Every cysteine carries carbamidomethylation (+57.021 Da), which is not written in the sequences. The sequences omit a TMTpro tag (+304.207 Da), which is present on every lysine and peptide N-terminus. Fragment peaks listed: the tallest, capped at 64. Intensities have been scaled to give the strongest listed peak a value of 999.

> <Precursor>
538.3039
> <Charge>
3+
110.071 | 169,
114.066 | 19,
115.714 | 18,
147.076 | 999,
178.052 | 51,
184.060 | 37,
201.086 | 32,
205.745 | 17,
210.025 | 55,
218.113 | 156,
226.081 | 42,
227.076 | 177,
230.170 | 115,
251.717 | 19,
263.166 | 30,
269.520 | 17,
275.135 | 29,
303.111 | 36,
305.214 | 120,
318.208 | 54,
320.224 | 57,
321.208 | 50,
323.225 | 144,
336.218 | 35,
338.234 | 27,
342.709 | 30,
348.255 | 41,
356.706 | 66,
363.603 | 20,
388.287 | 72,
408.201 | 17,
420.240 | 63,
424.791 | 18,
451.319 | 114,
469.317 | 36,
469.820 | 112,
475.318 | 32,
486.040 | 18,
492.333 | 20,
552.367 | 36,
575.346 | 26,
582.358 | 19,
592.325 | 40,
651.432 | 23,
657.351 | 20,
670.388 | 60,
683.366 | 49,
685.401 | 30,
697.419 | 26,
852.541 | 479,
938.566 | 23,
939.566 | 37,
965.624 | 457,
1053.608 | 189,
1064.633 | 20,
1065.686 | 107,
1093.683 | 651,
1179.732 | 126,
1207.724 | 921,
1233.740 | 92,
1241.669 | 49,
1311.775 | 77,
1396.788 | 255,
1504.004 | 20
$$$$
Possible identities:
1. DKLQNMGAQ (99%)
Mods: only the fixed ones; Precursor error: -0.1 ppm; Explained intensity: 60%; Bond coverage: 8 of 8; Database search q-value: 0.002; Observed mass: 1611.890 Da; Stretches of unproven order: none
Peaks accounted for:
y1: 147.076
b5: 1207.724
b4: 1093.683
b2: 852.541
b3: 965.624
y2: 218.113
a5: 1179.732
whole tag: 305.214
a4: 1065.686
b1: 420.240
NMG internal: 303.111
y2-NH3: 201.086
y3: 275.135

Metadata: Proteins were cut into peptides with trypsin. MS instrument: Orbitrap Exploris 480. The software merged each recognised isotope cluster into one peak at charge 1.